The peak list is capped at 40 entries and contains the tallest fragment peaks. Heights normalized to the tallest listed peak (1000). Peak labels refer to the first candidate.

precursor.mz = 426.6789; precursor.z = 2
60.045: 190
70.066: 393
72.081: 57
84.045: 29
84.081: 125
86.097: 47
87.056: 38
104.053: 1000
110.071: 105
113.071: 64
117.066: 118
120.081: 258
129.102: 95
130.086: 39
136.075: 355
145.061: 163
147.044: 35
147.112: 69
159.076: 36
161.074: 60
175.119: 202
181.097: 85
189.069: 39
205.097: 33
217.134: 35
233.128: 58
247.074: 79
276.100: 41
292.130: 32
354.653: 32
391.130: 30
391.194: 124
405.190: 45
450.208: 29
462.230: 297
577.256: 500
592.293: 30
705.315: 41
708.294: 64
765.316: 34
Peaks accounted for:
ion	m/z
a1	60.05
M immonium	104.05
a2	117.07
b2	145.06
int. GM-CO	161.07
y1	175.12
int. GM	189.07
int. MD	247.07
b3	276.10
y6^2	354.65
b4	391.13
y3	391.19
y4	462.23
y5	577.26
y6	708.29
y7	765.32
Ranked matches:
1) SGMDATDR	very high
Formula: C31H53N11O15S | Mass error: -1.3 ppm | Source protein: Sulfatase N-terminal domain-containing protein (LOC516494, A0ABI0NMJ8) | Location: 105-112 | Species: Bos taurus | Neutral mass: 851.343 Da

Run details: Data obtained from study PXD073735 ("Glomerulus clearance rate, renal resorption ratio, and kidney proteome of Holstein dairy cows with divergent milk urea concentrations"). Sample: Bos taurus. Sample conditions: strain: German Holstein; material: kidney cortex and medulla; medium: total mixed ration, 15% crude protein. The enzyme used for digestion was trypsin. Measurements were performed with Q Exactive HF as the instrument.